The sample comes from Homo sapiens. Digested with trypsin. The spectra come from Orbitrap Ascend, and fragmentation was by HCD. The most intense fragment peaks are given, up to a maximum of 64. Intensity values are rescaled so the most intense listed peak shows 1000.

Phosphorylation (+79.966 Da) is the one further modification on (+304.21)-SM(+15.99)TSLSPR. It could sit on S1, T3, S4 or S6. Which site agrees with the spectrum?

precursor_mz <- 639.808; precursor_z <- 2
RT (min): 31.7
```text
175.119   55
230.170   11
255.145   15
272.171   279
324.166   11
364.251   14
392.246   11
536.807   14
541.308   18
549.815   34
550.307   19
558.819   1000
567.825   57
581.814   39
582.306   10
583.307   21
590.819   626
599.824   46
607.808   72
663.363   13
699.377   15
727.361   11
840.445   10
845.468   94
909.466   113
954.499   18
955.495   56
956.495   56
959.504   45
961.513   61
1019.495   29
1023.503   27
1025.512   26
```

b4 at 727.361 and b5 at 840.445 can be matched with the modification on S6, but not with it on S4. b4 at 727.361 and b5 at 840.445: consistent with S6, not with T3. b1 at 392.246, b4 at 727.361 and b5 at 840.445: consistent with S6, not with S1. Localized to S6: (+304.21)-SM(+15.99)TSLS(+79.97)PR.

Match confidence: 99%
Peak assignments: 175.119 = y1 | 255.145 = y2-NH3 | 272.171 = y2 | 364.251 = a1 | 392.246 = b1 | 541.308 = y5-H3PO4 | 590.819 = p-H3PO4^2 | 607.808 = p-CH4SO^2 | 663.363 = b4-CH4SO | 727.361 = b4 | 840.445 = b5 | 909.466 = b6-H3PO4